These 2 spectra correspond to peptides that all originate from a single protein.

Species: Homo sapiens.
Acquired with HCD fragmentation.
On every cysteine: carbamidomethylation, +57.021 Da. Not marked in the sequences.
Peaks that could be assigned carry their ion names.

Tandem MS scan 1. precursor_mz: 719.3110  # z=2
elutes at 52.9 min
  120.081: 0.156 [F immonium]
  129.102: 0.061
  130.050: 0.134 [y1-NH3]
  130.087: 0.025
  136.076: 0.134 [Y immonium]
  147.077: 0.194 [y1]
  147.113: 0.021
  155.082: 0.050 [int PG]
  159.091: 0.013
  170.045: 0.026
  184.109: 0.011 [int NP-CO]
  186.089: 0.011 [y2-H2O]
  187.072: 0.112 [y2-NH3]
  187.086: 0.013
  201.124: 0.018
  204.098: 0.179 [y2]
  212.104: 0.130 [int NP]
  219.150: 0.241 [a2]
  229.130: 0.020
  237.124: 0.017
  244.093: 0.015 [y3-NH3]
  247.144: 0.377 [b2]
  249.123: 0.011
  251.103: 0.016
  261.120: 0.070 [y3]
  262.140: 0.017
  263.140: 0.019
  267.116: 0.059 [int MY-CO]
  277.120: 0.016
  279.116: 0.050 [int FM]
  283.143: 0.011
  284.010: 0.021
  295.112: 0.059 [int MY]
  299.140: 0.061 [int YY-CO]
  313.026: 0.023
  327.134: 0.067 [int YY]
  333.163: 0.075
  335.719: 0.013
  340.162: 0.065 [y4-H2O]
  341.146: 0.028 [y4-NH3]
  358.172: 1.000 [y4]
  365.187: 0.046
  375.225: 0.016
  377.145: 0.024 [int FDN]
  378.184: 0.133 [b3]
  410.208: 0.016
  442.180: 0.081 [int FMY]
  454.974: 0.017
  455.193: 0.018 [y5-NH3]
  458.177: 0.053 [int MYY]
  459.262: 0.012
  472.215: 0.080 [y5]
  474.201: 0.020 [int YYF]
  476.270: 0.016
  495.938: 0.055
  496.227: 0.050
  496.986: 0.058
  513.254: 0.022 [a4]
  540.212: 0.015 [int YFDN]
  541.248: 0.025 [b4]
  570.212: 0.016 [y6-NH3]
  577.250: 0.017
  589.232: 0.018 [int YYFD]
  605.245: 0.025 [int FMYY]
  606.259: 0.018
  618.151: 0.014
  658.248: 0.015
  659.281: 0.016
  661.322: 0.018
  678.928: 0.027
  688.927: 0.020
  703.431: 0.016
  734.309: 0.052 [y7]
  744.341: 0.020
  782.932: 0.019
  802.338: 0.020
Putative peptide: VFMYYFDNPGGQ, 0.99

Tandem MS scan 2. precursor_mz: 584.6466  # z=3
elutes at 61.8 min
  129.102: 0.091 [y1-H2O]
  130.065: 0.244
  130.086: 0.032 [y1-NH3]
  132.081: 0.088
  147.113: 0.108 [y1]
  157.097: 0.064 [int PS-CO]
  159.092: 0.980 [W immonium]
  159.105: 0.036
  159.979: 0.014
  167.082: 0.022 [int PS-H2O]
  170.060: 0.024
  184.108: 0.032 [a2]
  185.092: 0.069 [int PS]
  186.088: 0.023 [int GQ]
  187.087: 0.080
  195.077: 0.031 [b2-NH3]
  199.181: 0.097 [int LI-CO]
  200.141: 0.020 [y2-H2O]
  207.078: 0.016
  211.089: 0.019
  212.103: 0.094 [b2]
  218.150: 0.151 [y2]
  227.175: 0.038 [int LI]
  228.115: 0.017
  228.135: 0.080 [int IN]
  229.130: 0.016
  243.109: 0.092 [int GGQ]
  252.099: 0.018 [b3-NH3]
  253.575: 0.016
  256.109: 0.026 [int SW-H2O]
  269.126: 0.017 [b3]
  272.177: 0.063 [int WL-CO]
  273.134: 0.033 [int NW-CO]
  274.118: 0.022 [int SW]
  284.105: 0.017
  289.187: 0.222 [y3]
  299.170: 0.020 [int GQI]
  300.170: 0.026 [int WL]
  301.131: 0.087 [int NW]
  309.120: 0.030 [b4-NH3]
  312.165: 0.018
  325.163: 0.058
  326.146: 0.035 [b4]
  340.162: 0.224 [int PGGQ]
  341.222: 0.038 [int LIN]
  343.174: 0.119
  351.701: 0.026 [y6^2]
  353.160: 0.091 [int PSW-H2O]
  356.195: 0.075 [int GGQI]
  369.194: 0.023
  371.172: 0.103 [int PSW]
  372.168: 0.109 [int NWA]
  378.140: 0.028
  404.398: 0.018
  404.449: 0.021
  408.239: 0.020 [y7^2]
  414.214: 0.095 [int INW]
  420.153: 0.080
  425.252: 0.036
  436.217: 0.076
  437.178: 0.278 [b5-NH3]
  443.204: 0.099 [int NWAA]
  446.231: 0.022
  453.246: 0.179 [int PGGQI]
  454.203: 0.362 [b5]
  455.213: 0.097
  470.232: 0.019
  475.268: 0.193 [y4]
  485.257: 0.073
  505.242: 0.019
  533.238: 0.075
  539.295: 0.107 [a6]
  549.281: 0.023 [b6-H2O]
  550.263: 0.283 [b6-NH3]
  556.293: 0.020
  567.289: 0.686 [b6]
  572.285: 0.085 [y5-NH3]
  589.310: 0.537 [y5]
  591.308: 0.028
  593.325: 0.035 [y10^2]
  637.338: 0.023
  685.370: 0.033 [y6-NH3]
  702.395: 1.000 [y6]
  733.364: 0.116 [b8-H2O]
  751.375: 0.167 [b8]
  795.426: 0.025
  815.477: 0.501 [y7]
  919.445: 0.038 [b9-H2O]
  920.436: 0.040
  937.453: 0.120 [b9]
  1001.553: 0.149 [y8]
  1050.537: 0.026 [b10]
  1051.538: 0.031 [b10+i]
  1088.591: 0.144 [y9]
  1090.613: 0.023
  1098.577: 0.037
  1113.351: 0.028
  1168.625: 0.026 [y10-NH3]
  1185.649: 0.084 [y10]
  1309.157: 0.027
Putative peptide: NPGGQIPSWLINWAAK, 0.99

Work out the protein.
Phosphatidylcholine transfer protein (PCTP, Q9UKL6).

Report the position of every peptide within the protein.
VFMYYFDNPGGQ (171-182), NPGGQIPSWLINWAAK (178-193).

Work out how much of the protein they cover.
The coverage comes to 23 of 214 residues, or 11%.